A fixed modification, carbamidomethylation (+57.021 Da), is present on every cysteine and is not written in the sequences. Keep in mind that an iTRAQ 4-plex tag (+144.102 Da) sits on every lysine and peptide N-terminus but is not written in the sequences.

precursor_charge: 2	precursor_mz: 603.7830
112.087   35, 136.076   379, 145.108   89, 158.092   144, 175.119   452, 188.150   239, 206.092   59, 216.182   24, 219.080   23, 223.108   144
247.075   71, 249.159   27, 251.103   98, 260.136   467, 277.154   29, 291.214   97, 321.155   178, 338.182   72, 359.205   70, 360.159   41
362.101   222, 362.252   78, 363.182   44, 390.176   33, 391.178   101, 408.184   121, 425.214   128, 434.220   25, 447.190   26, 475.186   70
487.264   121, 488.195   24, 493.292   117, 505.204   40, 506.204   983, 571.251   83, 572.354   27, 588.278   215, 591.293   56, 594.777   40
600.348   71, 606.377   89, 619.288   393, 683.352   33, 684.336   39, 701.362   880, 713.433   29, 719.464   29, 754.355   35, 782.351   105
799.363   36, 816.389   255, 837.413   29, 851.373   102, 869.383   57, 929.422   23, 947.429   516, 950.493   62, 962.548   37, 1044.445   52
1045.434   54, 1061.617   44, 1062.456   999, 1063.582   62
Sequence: DMDLYSYR (0.99)
Elemental formula: C50[13C]3H79N12[15N]O17S; Error: +0.5 ppm; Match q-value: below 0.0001; Species: Mus musculus; Neutral mass: 1205.551 Da; Order not fixed by the main ion series: none
Matched peaks:
112.087   35 [Imm-R-NH3], 136.076   379 [Imm-Y], 145.108   89 [cleaved tag], 158.092   144 [y1-NH3], 175.119   452 [y1], 188.150   239 [?], 206.092   59 [?], 216.182   24 [?], 219.080   23 [int MD-CO], 223.108   144 [int YS-CO]
247.075   71 [int MD], 249.159   27 [int LY-CO], 251.103   98 [int YS], 260.136   467 [b1], 277.154   29 [int LY], 291.214   97 [?], 321.155   178 [y2-NH3], 338.182   72 [y2], 359.205   70 [?], 360.159   41 [int MDL]
362.101   222 [?], 362.252   78 [?], 363.182   44 [a2], 390.176   33 [?], 391.178   101 [b2], 408.184   121 [y3-NH3], 425.214   128 [y3], 434.220   25 [?], 447.190   26 [?], 475.186   70 [?]
487.264   121 [?], 488.195   24 [b3-H2O], 493.292   117 [?], 505.204   40 [?], 506.204   983 [b3], 571.251   83 [y4-NH3], 572.354   27 [?], 588.278   215 [y4], 591.293   56 [a4], 594.777   40 [precursor-H2O 2+]
600.348   71 [?], 606.377   89 [?], 619.288   393 [b4], 683.352   33 [y5-H2O], 684.336   39 [y5-NH3], 701.362   880 [y5], 713.433   29 [?], 719.464   29 [?], 754.355   35 [a5], 782.351   105 [b5]
799.363   36 [y6-NH3], 816.389   255 [y6], 837.413   29 [?], 851.373   102 [b6-H2O], 869.383   57 [b6], 929.422   23 [y7-H2O], 947.429   516 [y7], 950.493   62 [?], 962.548   37 [?], 1044.445   52 [?]
1045.434   54 [?], 1061.617   44 [?], 1062.456   999 [?], 1063.582   62 [?]

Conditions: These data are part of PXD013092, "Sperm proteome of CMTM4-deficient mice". Sample from Mus musculus. Conditions of this sample: material: sperm; itraq mix: Cmtm4 knockout and wild type. For digestion, trypsin was used. The data come from Q Exactive.